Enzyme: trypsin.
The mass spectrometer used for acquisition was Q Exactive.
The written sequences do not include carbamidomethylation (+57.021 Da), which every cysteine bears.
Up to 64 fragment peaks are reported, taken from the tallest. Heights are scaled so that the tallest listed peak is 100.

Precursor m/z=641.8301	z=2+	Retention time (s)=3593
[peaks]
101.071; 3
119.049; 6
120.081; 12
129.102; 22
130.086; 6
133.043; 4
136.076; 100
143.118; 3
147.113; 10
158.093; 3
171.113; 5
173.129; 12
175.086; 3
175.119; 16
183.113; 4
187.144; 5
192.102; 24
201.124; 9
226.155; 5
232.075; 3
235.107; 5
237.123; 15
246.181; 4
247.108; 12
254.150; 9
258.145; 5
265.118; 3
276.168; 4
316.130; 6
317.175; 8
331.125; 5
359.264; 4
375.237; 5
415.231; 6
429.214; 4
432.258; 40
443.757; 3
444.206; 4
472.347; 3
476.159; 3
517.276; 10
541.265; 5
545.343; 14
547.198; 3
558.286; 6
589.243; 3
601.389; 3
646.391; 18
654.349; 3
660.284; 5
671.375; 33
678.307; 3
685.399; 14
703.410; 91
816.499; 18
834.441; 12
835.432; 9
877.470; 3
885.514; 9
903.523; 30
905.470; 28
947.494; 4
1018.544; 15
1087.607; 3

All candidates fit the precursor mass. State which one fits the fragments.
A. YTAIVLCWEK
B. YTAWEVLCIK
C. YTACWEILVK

C, namely YTACWEILVK.

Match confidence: confident
Marked peaks: {"immonium Y": 136.076, "y1-H2O": 129.102, "a2": 237.123, "y8": 1018.544, "b2-H2O": 247.108, "y1": 147.113, "y1-NH3": 130.086, "int. WEI": 429.214, "immonium C(cam)": 133.043, "y2": 246.181, "y7": 947.494, "y3": 359.264, "int. CWE": 476.159, "y4": 472.347, "int. ACWE": 547.198, "y5": 601.389, "b2": 265.118, "int. CWEI": 589.243}
Likely co-fragmented peptide: KVSENLYALSLGTIGVTR/3 at m/z 641.03, with y1 175.119, y2 276.168, y4 432.258, y5 545.343, b5 558.286, y6 646.391, b6 671.375, y7 703.410, y9 903.523, b8 905.470